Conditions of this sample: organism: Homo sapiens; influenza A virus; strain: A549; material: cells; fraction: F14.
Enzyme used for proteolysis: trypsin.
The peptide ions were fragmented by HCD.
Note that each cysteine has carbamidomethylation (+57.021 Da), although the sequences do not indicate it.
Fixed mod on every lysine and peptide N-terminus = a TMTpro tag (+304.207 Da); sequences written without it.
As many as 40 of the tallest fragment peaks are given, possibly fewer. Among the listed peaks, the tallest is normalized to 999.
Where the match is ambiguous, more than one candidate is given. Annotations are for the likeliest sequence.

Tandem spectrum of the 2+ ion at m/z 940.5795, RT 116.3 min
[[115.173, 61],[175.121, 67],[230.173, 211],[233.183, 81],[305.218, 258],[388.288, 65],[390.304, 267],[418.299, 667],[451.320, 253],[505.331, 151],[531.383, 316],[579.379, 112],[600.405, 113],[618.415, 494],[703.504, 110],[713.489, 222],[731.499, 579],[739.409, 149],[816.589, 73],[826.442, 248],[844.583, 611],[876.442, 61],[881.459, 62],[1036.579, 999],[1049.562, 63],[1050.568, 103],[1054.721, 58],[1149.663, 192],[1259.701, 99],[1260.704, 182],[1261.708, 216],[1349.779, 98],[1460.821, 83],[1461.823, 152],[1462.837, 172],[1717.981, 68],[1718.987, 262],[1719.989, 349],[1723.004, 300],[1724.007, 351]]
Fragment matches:
mz,ion
1036.579,y6
418.299,b1
844.583,b5
731.499,b4
618.415,b3
531.383,b2
390.304,a1
451.320,y1
826.442,y4
713.489,b4-H2O
1149.663,y7
739.409,y3
600.405,b3-H2O
579.379,y2
703.504,a4
1349.779,y9
816.589,a5
1054.721,b7
Putative peptide: LLSLLPLSCQK
Match probability: 99%
Not ruled out: none close
Modified residues: only the fixed ones
Calculated monoisotopic mass: 1879.1462 Da
Precursor mass error: -0.9 ppm
Explained intensity: 62%
Species: Homo sapiens
Precursor neutral mass: 1879.144 Da